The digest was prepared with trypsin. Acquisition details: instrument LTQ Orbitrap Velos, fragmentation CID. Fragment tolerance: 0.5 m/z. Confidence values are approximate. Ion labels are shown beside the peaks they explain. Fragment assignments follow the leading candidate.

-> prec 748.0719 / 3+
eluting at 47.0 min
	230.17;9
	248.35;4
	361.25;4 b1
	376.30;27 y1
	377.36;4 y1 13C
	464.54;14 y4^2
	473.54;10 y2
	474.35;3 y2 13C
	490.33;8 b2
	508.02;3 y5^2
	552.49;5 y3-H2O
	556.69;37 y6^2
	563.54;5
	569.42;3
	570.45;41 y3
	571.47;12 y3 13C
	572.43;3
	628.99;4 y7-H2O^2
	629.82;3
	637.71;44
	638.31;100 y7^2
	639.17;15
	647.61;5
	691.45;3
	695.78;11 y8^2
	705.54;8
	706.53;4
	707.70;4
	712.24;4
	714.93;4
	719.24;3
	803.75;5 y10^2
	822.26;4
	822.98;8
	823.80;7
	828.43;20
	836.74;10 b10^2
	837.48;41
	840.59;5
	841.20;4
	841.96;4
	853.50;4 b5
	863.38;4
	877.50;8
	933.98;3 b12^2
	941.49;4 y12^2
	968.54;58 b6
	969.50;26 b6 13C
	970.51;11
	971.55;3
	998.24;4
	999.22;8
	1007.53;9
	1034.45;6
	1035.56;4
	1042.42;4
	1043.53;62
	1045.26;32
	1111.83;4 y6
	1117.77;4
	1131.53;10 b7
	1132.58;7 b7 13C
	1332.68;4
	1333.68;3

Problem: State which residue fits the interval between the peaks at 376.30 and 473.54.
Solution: Measured gap 97.24 versus residue mass 97.05: a match to proline (P).

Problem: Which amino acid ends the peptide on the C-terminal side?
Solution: Lysine (K).

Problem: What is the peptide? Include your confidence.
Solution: (+229.16)-MEFSEDYPSK(+229.16)PPK(+229.16)
Match probability: 99%
Other possibilities: n/a

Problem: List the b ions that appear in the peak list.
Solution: b1, b2, b5, b6, b7, b10 and b12.

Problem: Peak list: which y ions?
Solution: y1, y2, y3, y4, y5, y6, y7, y8, y10 and y12.

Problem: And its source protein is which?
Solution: SUMO-conjugating enzyme UBC9 (PCAL00307_LOCUS11927, A0A7S3ZX43), residues 62 to 74.

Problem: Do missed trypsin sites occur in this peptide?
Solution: No site was missed.